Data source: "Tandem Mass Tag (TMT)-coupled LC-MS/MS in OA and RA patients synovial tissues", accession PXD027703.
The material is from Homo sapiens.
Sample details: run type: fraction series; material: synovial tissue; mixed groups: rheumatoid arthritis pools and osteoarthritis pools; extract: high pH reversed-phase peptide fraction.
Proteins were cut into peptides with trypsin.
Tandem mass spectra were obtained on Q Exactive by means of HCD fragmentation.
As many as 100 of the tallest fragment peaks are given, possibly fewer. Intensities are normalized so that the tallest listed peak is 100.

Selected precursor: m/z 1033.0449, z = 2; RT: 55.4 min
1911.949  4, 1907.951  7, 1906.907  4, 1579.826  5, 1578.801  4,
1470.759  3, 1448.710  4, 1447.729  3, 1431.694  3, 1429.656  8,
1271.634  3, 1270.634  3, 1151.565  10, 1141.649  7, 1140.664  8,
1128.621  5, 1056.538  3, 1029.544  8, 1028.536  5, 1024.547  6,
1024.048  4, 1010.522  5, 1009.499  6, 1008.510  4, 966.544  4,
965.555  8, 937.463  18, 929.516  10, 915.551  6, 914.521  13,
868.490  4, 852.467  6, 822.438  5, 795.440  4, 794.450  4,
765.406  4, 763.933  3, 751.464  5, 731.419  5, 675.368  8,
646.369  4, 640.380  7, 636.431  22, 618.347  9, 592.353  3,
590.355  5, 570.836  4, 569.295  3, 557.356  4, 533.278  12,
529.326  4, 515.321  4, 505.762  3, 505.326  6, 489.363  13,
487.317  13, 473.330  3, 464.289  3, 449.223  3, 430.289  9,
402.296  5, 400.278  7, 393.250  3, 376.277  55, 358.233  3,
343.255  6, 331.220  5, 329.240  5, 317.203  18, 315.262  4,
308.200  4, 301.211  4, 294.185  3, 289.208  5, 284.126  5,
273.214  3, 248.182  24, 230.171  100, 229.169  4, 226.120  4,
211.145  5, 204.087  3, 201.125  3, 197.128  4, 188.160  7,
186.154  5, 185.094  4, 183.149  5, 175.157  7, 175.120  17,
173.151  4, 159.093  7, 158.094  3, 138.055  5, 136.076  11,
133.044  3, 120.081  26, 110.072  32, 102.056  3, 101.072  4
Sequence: (+229.16)-SLGMGFDVDYDFLK(+229.16)
Confidence: 0.99
Chemical formula: C90[13C]8H147N17[15N]2O27S
Theoretical neutral mass: 2064.0644 Da
Precursor mass error: +5.3 ppm
Explained intensity: 50%
Backbone bonds with an ion: 13 of 13
Protein's organism: Homo sapiens
Cleavage: one end was not made by the enzyme
Order not fixed by the main ion series: none
Labelled peaks: whole tag = 230.171 | y1 = 376.277 | imm(F) = 120.081 | y3 = 636.431 | b1 = 317.203 | b7 = 937.463 | y5 = 914.521 | y2 = 489.363 | b3 = 487.317 | imm(Y) = 136.076 | b9 = 1151.565 | b2 = 430.289 | b4 = 618.347 | b11 = 1429.656 | y6 = 1029.544 | b5 = 675.368 | precursor-NH3++ = 1024.547 | a1 = 289.208 | y4 = 751.464 | y7 = 1128.621 | b6 = 822.438 | a4 = 590.355 | a2 = 402.296 | a6 = 794.450 | precursor-H2O++ = 1024.048 | y11 = 1578.801 | y10 = 1447.729